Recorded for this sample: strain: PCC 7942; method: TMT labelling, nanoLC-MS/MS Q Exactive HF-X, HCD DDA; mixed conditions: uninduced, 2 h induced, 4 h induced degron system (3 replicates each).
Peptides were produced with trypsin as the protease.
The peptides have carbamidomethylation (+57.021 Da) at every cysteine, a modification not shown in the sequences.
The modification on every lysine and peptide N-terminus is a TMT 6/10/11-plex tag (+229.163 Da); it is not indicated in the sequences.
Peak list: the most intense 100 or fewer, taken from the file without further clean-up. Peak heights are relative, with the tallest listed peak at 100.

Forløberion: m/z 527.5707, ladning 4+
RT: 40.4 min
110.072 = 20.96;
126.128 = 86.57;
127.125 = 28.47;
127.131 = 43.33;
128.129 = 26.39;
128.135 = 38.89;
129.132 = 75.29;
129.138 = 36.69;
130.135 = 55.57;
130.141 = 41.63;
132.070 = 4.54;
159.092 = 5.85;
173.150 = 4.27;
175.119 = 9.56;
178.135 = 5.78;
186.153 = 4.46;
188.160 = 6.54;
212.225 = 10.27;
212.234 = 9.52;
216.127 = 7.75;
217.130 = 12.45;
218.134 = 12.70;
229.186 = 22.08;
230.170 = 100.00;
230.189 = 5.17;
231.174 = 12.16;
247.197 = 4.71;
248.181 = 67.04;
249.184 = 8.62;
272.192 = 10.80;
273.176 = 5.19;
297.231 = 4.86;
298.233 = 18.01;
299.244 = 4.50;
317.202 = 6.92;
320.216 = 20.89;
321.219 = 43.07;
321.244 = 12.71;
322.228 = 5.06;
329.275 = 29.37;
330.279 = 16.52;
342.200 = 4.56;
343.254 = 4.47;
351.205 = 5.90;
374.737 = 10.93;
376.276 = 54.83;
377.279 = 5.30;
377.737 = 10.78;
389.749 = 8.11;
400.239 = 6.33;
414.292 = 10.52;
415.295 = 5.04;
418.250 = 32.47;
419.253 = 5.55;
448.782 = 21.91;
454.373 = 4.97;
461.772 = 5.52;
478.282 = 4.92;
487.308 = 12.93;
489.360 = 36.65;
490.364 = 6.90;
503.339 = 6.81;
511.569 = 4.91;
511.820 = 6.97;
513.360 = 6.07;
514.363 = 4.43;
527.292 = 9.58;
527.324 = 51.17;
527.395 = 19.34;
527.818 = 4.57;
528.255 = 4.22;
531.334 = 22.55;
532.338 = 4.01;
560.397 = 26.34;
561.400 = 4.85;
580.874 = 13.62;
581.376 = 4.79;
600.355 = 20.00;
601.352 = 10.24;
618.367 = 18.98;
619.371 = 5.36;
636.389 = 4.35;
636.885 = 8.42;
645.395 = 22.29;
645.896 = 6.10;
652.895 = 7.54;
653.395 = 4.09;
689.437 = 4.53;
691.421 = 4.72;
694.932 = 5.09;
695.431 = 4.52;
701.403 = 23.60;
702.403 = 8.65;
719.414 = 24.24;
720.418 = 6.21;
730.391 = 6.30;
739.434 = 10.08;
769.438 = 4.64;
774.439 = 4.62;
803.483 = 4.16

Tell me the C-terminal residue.
Lysine, K.

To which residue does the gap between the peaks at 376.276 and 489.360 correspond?
They sit 113.084 apart, and that matches leucine or isoleucine (L/I) (residue mass 113.084).

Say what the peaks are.
ion	m/z
reporter	126.128
reporter	127.125
reporter	127.131
reporter	128.129
reporter	128.135
reporter	129.132
reporter	129.138
reporter	130.135
reporter	130.141
cleaved tag	230.170
cleaved tag isotope	231.174
y3-NH3++	272.192
b1	317.202
y1	376.276
y1 isotope	377.279
b2-H2O	400.239
b2	418.250
b2 isotope	419.253
y2	489.360
y2 isotope	490.364
a3	503.339
b3	531.334
b3 isotope	532.338
y3	560.397
y3 isotope	561.400
y6++	580.874
y6++ isotope	581.376
b4-H2O	600.355
int(EKN)	601.352
b4	618.367
b4 isotope	619.371
y7-H2O++	636.389
y7-NH3++	636.885
y7++	645.395
y7++ isotope	645.896
b8++	652.895
b8++ isotope	653.395
y4	689.437
a5	691.421
y8++	694.932
y8++ isotope	695.431
b5-H2O	701.403
b5-H2O isotope	702.403
b5	719.414
b5 isotope	720.418
int(EKNE)	730.391
b10++	774.439
y5	803.483

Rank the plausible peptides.
STLSTVEKNEAIK (99%)